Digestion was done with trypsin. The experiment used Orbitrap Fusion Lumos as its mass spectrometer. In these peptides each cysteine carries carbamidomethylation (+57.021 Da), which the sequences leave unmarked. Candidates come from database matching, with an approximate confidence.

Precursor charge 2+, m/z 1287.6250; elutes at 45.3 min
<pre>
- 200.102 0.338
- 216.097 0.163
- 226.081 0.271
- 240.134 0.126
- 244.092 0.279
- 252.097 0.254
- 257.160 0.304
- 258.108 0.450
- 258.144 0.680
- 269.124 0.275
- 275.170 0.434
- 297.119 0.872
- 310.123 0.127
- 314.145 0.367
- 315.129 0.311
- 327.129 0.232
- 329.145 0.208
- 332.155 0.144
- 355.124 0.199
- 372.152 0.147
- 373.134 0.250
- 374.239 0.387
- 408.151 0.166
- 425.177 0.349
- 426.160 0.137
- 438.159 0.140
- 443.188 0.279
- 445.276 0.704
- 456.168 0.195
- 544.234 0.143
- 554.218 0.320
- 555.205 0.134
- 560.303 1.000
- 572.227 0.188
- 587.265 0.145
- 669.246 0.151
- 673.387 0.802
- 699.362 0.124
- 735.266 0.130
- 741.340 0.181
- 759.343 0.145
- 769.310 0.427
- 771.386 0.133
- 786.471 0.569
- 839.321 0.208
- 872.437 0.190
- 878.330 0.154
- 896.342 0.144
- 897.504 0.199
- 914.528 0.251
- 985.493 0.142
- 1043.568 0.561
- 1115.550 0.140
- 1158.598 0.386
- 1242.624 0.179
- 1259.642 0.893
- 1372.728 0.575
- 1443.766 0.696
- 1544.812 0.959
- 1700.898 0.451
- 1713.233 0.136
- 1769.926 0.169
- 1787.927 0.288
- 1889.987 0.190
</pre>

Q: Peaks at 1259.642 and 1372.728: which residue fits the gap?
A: Gap of 113.086 observed, consistent with residue mass 113.084 for leucine or isoleucine (L/I).

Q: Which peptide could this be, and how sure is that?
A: ENAQENTSGVTALTDEQLLDAVQK
Estimated probability: 99%

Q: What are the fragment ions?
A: y5 (560.303) | y14 (1544.812) | y11 (1259.642) | b3-H2O (297.119) | y6 (673.387) | y4 (445.276) | y13 (1443.766) | y2-NH3 (258.144) | y12 (1372.728) | y7 (786.471) | y9 (1043.568) | y16 (1700.898) | int. QE (258.108) | y2 (275.170) | b7-H2O (769.310) | y3 (374.239) | y10 (1158.598) | int. NAQ (314.145) | b4-H2O (425.177) | int. AQ (200.102) | b5-H2O (554.218) | b3 (315.129) | y2-H2O (257.160) | y17 (1787.927) | b4 (443.188) | b2 (244.092) | b2-H2O (226.081) | y8 (914.528) | int. DEQ (373.134) | int. AQE (329.145) | y8-NH3 (897.504) | int. DEQ-H2O (355.124) | b5 (572.227) | y11-NH3 (1242.624) | y17-H2O (1769.926) | a2 (216.097) | b6-NH3 (669.246) | int. QEN (372.152) | a5 (544.234) | b4-NH3 (426.160) | b5-NH3 (555.205)